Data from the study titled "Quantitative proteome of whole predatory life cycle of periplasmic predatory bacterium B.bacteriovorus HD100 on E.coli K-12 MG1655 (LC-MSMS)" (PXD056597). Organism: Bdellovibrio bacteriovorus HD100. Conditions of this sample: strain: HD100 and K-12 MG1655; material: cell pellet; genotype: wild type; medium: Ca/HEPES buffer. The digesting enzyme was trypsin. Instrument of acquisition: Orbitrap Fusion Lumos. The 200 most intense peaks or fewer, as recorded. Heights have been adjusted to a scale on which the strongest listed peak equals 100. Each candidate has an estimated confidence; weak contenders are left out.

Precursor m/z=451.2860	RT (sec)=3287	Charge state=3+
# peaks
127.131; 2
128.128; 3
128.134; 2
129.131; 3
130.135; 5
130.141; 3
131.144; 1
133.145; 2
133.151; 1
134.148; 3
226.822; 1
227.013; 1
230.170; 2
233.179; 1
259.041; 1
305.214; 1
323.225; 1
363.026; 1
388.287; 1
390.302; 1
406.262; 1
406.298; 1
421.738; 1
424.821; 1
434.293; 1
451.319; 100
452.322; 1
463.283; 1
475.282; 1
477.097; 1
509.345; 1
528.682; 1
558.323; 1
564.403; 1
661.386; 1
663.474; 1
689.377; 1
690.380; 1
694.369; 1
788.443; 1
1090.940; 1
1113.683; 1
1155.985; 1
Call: (+304.21)-TGPEVLK(+304.21)
Conf.: 90%
Alternative assignments: nothing close
Elemental formula: C49[13C]14H108N10[15N]4O17 | Precursor mass error: -0.5 ppm | Share of listed intensity explained: 23% | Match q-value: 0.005 | Protein: Putative response regulator (Bd0621, Q6MQ62) | Neutral mass: 1350.836 Da | Order not fixed by the main ion series: P3-E4, L6-K7
Fragment matches: tag reporter = 127.13, tag reporter = 128.13, tag reporter = 128.13, tag reporter = 129.13, tag reporter = 130.14, tag reporter = 130.14, tag reporter = 131.14, tag reporter = 133.15, tag reporter = 133.15, tag reporter = 134.15, cleaved tag = 305.21, b1 = 406.26, y1-NH3 = 434.29, b2 = 463.28, y2 = 564.40, a4 = 661.39, y3 = 663.47, b4 = 689.38, b4 iso1 = 690.38, b5 = 788.44